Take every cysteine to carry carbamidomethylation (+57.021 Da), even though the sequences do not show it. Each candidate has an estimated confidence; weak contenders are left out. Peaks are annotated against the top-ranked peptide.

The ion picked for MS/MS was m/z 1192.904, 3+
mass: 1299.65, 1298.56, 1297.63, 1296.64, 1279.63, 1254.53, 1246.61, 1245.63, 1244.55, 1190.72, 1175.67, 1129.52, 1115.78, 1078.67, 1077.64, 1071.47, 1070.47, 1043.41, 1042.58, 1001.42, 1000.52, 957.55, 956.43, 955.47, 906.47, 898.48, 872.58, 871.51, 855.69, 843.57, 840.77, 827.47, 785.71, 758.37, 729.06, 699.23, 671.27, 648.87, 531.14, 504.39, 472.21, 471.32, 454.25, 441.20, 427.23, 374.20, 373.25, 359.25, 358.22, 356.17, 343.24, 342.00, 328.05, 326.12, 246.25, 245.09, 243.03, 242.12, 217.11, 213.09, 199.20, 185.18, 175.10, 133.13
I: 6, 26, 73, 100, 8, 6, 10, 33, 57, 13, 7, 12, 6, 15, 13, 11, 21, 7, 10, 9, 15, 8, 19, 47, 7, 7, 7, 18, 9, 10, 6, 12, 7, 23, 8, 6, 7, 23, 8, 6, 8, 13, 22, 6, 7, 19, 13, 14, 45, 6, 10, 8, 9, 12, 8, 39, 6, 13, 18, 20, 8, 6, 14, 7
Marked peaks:
- y1, 175.10
- b2-H2O, 185.18
- b3-H2O, 242.12
- y4++, 245.09
- y3-NH3, 356.17
- y3, 373.25
- y4-NH3, 471.32
- b5, 531.14
- y11++, 648.87
- b12++, 671.27
- b13++, 729.06
- b7, 758.37
- b8, 871.51
- b8 isotope, 872.58
- y7, 898.48
- y8, 955.47
- y8 isotope, 956.43
- b9, 1000.52
- b9 isotope, 1001.42
- y9, 1070.47
- y9 isotope, 1071.47
- b10, 1129.52
- b11, 1244.55
- b11 isotope, 1245.63
- y11-NH3, 1279.63
- y11, 1296.64
- y11 isotope, 1297.63
First choice: SDGRDVQLEEDPDLQLPFLLPEDGYSCDVVR, 0.90
Chemical formula: C154H238N40O56S; Theoretical neutral mass: 3575.6726 Da; Explained intensity: 60%; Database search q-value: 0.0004; Neutral mass: 3575.690 Da; Stretches of unproven order: S1-D5, V6-Q7, L14-L20, P21-E22, Y25-C27

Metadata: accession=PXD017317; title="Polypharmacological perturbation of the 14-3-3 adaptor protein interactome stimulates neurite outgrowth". The material is from Rattus norvegicus. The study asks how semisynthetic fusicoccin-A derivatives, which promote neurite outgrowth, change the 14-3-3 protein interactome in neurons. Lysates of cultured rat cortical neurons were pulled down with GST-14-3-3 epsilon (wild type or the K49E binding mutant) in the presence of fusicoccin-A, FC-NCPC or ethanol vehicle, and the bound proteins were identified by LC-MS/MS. Conditions of this sample: material: cortical neuron lysate; time: 7 days in vitro; extract: GST-14-3-3 epsilon pull-down. Proteolytic enzyme: trypsin. Run on Orbitrap Fusion. Fragments were measured at unit resolution, so match them within 0.5 m/z.